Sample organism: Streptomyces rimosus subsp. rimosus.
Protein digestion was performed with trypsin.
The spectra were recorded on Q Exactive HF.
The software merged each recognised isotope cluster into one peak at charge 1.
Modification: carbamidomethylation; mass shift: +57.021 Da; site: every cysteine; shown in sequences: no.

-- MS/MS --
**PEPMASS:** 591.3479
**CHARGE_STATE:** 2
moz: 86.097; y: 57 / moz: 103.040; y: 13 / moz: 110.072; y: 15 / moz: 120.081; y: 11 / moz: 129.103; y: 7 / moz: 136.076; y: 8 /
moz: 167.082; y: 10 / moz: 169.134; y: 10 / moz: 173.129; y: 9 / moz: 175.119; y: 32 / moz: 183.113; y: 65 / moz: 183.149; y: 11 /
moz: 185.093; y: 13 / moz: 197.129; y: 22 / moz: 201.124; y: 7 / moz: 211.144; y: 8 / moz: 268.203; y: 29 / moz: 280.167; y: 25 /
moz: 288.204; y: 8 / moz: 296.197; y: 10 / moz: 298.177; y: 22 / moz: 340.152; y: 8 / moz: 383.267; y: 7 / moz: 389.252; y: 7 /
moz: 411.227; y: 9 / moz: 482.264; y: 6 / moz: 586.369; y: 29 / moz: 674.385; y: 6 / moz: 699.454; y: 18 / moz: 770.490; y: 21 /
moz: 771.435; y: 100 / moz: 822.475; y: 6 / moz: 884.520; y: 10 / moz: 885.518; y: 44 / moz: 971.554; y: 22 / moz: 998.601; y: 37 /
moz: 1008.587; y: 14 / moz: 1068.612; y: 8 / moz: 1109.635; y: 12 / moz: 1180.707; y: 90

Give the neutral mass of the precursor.
With 1.00728 as the proton mass, (m/z − 1.00728) × 2 = 1180.681 Da.

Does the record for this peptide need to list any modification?
No, there is none to report.

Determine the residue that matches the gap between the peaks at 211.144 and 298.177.
The two peaks differ by 87.033; this matches serine (S), residue mass 87.032.

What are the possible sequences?
LPSLPAVDLTR
ID confidence: 0.99

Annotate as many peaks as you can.
771.435 y7
86.097 imm. L/I
175.119 y1
280.167 b3-H2O
298.177 b3
971.554 y9
183.149 a2
884.520 y8
1068.612 y10
211.144 b2
389.252 y3
674.385 y6

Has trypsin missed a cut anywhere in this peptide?
No site was missed.

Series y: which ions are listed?
y1, y3, y6, y7, y8, y9 and y10.

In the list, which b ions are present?
b2 and b3.

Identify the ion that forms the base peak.
m/z 771.435: y7, the last 7 residues (PAVDLTR), charge 1+.